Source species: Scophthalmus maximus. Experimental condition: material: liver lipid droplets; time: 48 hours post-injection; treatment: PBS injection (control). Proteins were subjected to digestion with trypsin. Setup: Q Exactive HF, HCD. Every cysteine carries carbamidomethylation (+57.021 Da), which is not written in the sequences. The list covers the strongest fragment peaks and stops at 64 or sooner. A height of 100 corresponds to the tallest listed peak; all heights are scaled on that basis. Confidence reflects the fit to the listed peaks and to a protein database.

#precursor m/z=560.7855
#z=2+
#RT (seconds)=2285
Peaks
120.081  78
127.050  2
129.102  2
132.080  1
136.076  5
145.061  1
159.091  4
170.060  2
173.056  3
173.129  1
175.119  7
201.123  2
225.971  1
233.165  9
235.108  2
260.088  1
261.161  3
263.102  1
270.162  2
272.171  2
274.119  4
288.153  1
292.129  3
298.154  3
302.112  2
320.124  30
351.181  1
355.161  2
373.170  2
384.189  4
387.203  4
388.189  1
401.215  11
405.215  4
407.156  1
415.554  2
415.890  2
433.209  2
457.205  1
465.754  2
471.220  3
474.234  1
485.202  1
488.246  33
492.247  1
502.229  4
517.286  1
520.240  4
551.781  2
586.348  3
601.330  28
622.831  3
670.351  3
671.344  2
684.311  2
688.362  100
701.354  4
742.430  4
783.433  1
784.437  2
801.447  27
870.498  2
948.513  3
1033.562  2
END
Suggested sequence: GDFLSISPER
Confidence in the match: 99%
Theoretical neutral mass: 1119.5560 Da; Matched intensity: 84%; Bond coverage: 7 of 9; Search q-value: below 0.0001; Protein match: Dolichyl-diphosphooligosaccharide--protein glycosyltransferase subunit DAD1 (dad1, A0A2U9BKX5); Protein positions: 83-92; Taxon: Scophthalmus maximus; Residues the ladder does not order: G1-D2, P8-E9
Peak labels:
mz,ion
688.362,y6
120.081,imm. F
488.246,y4
320.124,b3
601.330,y5
801.447,y7
401.215,y3
233.165,internal-FL-28
175.119,y1
384.189,y3-17
405.215,a4
502.229,b5-18
520.240,b5
173.056,b2
261.161,internal-FL
948.513,y8
670.351,y6-18
292.129,a3
471.220,y4-17
433.209,b4
551.781,prec-18^2
201.123,internal-LS
235.108,internal-DF-28
302.112,b3-18
465.754,y8-18^2
173.129,internal-LS-28
263.102,internal-DF
492.247,a5
783.433,y7-18
145.061,a2
288.153,internal-SIS
Another precursor seems to contribute: WKPPM(ox)IDNPNYQGVWKPR, charge 4, m/z 561.29; its peaks: y2 272.171, y4 586.348, y6 742.430, y7 870.498, y8 1033.562